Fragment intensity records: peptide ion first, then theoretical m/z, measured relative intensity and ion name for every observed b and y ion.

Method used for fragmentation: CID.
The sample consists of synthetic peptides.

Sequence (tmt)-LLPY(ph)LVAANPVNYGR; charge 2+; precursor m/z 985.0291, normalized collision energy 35
343.2543 [290] b(1)
395.2037 [20] y(3)
456.3383 [660] b(2)
509.2467 [40] y(4)
553.3911 [20] b(3)
705.3679 [250] y(6)
757.3636 [40] y(13)(2+)
796.4208 [20] b(4)
813.9056 [20] y(14)(2+)
819.4108 [140] y(7)
890.4479 [120] y(8)
909.5048 [40] b(5)
961.4850 [130] y(9)
1008.5732 [80] b(6)
1060.5535 [70] y(10)
1079.6104 [90] b(7)
1150.6475 [90] b(8)
1173.6375 [30] y(11)
1264.6904 [160] b(9)
1416.6671 [90] y(12)
1460.8115 [30] b(11)
1513.7198 [1000] y(13)
1574.8545 [20] b(12)
1626.8040 [220] y(14)
1737.9178 [10] b(13)
1794.9393 [10] b(14)

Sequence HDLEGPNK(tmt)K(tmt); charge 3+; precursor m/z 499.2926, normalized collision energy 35
248.1135 [30] b(4)(2+)
253.0931 [230] b(2)
366.1772 [60] b(3)
367.2704 [40] y(2)(2+)
376.2757 [50] y(1)
424.2919 [20] y(3)(2+)
472.8183 [190] y(4)(2+)
501.3290 [30] y(5)(2+)
552.2413 [30] b(5)
560.8011 [20] b(8)(2+)
565.8503 [470] y(6)(2+)
622.3923 [1000] y(7)(2+)
679.9058 [710] y(8)(2+)
847.5765 [20] y(3)

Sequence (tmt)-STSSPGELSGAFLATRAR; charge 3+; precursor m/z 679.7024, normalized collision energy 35
246.1561 [60] y(2)
252.1561 [20] y(4)(2+)
287.6746 [40] y(5)(2+)
317.2022 [80] b(1)
344.2166 [80] y(6)(2+)
402.2572 [30] y(3)
418.2499 [180] b(2)
453.2694 [60] y(8)(2+)
481.7802 [150] y(9)(2+)
503.3049 [80] y(4)
505.2820 [200] b(3)
525.2961 [210] y(10)(2+)
574.3420 [480] y(5)
581.8382 [760] y(11)(2+)
592.3140 [720] b(4)
646.3595 [120] y(12)(2+)
687.4260 [140] y(6)
689.3668 [30] b(5)
723.3966 [260] y(14)(2+)
746.3882 [180] b(6)
766.9126 [160] y(15)(2+)
810.4286 [250] y(16)(2+)
834.4944 [130] y(7)
860.9525 [500] y(17)(2+)
875.4308 [1000] b(7)
896.4756 [300] b(16)(2+)
905.5316 [140] y(8)
931.9941 [570] b(17)(2+)
962.5530 [80] y(9)
988.5148 [170] b(8)
1049.5851 [90] y(10)
1075.5469 [80] b(9)
1132.5684 [50] b(10)
1162.6691 [20] y(11)
1203.6055 [130] b(11)
1348.7332 [10] y(13)
1350.6738 [30] b(12)
1463.7579 [20] b(13)

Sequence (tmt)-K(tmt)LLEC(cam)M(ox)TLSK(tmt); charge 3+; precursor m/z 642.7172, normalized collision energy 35
376.2757 [250] y(1)
407.3018 [250] b(3)(2+)
463.3078 [1000] y(2)
471.8231 [750] b(4)(2+)
551.8384 [750] b(5)(2+)
576.3918 [500] y(3)
625.3561 [500] b(6)(2+)
675.8799 [500] b(7)(2+)
677.4395 [500] y(4)
700.5121 [250] b(2)
732.4219 [500] b(8)(2+)

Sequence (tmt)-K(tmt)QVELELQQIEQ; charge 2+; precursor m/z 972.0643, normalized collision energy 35
587.4281 [40] b(1)
593.3658 [120] b(6)(2+)
645.3203 [10] y(5)
649.9078 [100] b(7)(2+)
713.9371 [280] b(8)(2+)
715.4867 [30] b(2)
758.4043 [10] y(6)
777.9664 [1000] b(9)(2+)
814.5551 [50] b(3)
834.5084 [600] b(10)(2+)
899.0297 [910] b(11)(2+)
943.5977 [70] b(4)
1056.6818 [70] b(5)
1129.5735 [10] y(9)
1185.7244 [110] b(6)
1298.8083 [110] b(7)
1426.8669 [120] b(8)
1554.9255 [40] b(9)
1668.0096 [20] b(10)

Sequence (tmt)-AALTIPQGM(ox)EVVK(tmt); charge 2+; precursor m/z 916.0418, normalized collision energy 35
301.2073 [54] b(1)
372.2444 [108] b(2)
376.2757 [108] y(1)
475.3441 [81] y(2)
485.3285 [189] b(3)
566.8153 [54] y(8)(2+)
574.4125 [54] y(3)
586.3762 [459] b(4)
699.4603 [946] b(5)
907.5120 [135] y(6)
1132.6234 [1000] y(8)
1245.7074 [81] y(9)
1346.7551 [81] y(10)
1356.7395 [27] b(11)
1455.8079 [81] b(12)
1459.8391 [27] y(11)

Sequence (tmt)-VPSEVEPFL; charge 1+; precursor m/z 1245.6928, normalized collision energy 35
376.2231 [10] y(3)
505.2657 [10] y(4)
513.3234 [20] b(3)
642.3660 [210] b(4)
741.4344 [240] b(5)
870.4770 [1000] b(6)
917.4615 [330] y(8)
967.5298 [40] b(7)
1114.5981 [260] b(8)

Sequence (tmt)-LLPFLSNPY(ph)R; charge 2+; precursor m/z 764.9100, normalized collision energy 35
343.2543 [410] b(1)
358.6418 [30] y(5)(2+)
415.1838 [10] y(6)(2+)
418.1486 [40] y(2)
456.3383 [570] b(2)
488.7180 [30] y(7)(2+)
515.2014 [150] y(3)
537.2444 [30] y(8)(2+)
553.3911 [40] b(3)
593.7864 [70] y(9)(2+)
629.2443 [250] y(4)
700.4595 [290] b(4)
716.2763 [670] y(5)
813.5436 [170] b(5)
829.3604 [160] y(6)
900.5756 [120] b(6)
976.4288 [110] y(7)
1014.6185 [220] b(7)
1073.4816 [1000] y(8)
1111.6713 [20] b(8)
1186.5657 [240] y(9)
1354.7009 [80] b(9)

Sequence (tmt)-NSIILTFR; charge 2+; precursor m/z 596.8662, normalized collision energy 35
175.1190 [151] y(1)
322.1874 [105] y(2)
344.2131 [326] b(1)
423.2350 [151] y(3)
431.2452 [291] b(2)
536.3191 [209] y(4)
544.3292 [651] b(3)
649.4032 [372] y(5)
657.4133 [942] b(4)
762.4872 [291] y(6)
770.4974 [1000] b(5)
849.5193 [523] y(7)
871.5450 [651] b(6)
1018.6135 [186] b(7)

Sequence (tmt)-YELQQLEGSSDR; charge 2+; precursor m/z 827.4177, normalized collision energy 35
290.1459 [20] y(2)
377.1779 [30] y(3)
393.2336 [210] b(1)
446.2120 [30] y(8)(2+)
464.2100 [40] y(4)
521.2314 [780] y(5)
522.2761 [610] b(2)
635.3602 [280] b(3)
650.2740 [150] y(6)
763.4188 [500] b(4)
891.4774 [570] b(5)
1004.5614 [330] b(6)
1019.4752 [190] y(9)
1132.5593 [510] y(10)
1133.6040 [1000] b(7)
1190.6255 [90] b(8)
1261.6019 [360] y(11)
1277.6575 [80] b(9)
1364.6896 [30] b(10)
1479.7164 [620] b(11)

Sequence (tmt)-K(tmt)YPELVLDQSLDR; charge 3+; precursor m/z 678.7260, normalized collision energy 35
290.1459 [10] y(2)
294.2177 [80] b(1)(2+)
375.7494 [150] b(2)(2+)
403.2299 [10] y(3)
424.2757 [30] b(3)(2+)
488.7970 [670] b(4)(2+)
490.2620 [70] y(4)
545.3391 [490] b(5)(2+)
587.4281 [70] b(1)
594.8733 [480] b(6)(2+)
618.3206 [510] y(5)
642.8433 [40] y(11)(2+)
651.4153 [180] b(7)(2+)
708.9288 [1000] b(8)(2+)
724.3750 [20] y(12)(2+)
733.3475 [140] y(6)
750.4915 [70] b(2)
772.9581 [180] b(9)(2+)
816.4741 [80] b(10)(2+)
846.4316 [230] y(7)
847.5442 [80] b(3)
873.0161 [30] b(11)(2+)
930.5296 [610] b(12)(2+)
945.5000 [130] y(8)
976.5868 [30] b(4)
1058.5841 [120] y(9)
1089.6709 [30] b(5)
1187.6266 [20] y(10)
1188.7393 [50] b(6)
1284.6794 [120] y(11)
1301.8234 [20] b(7)
1416.8502 [10] b(8)
1447.7427 [30] y(12)

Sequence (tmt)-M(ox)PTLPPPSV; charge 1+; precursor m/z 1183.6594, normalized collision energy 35
377.2056 [40] b(1)
399.2238 [30] y(4)
496.2766 [220] y(5)
575.3060 [70] b(3)
688.3901 [1000] b(4)
785.4429 [50] b(5)
807.4611 [120] y(8)
1066.5804 [40] b(8)

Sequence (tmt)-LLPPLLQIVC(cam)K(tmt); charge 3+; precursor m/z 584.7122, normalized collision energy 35
268.6568 [36] y(2)(2+)
318.1910 [18] y(3)(2+)
374.7331 [91] y(4)(2+)
376.2757 [418] y(1)
438.7624 [528] y(5)(2+)
456.3383 [73] b(2)
495.3044 [309] y(6)(2+)
536.3064 [1000] y(2)
553.3911 [55] b(3)
635.3748 [800] y(3)
705.4412 [18] y(10)(2+)
748.4589 [200] y(4)
763.5280 [146] b(5)
876.5175 [127] y(5)
1004.6706 [109] b(7)
1117.7546 [18] b(8)